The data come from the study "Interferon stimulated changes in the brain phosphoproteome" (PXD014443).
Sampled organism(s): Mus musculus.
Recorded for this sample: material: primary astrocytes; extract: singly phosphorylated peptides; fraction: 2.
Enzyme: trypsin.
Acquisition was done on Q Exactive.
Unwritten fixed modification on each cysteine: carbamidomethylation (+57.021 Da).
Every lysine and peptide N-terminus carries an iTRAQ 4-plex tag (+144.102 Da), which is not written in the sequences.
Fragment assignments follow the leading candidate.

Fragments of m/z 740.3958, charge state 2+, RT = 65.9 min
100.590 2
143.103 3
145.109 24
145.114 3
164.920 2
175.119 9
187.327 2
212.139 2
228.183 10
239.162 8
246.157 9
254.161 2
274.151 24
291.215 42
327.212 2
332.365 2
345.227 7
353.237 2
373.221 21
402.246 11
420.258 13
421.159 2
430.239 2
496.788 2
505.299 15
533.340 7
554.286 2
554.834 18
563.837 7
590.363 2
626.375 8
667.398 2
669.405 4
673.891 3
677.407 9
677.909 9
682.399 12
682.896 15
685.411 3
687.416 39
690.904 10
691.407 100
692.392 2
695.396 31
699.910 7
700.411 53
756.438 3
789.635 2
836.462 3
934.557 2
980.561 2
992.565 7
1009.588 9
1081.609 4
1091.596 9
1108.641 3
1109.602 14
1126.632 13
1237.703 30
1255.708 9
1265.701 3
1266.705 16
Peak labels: 291.215 is y1 | 420.258 is y2 | 533.340 is y3 | 590.363 is y4 | 687.416 is y5 | 554.286 is y8(2+) | 274.151 is b1 | 373.221 is b2 | 626.375 is b4 | 402.246 is y2-H2O | 669.405 is y5-H2O | 756.438 is y6-H3PO4 | 1009.588 is y8-H3PO4 | 505.299 is y8-H3PO4(2+) | 554.834 is y9-H3PO4(2+) | 695.396 is b5-H3PO4 | 1091.596 is b9-H3PO4 | 246.157 is a1 | 345.227 is a2 | 691.407 is precursor-H3PO4(2+) | 254.161 is int(PR) | 421.159 is int(PRS(ph)) | 145.109 is whole tag
Plausible peptides:
  EVPRS(ph)PGIEK (99%)
Mods: phosphorylation on S5
Chemical formula: C56[13C]6H107N16[15N]2O21P
Monoisotopic mass: 1478.7738 Da
Precursor error: +2.2 ppm
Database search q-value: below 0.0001
From protein: Protein PRRC2B (Prrc2b, Q7TPM1)
Position in protein: 551-560
Observed mass: 1478.777 Da
Order not shown by the fragments: P3-R4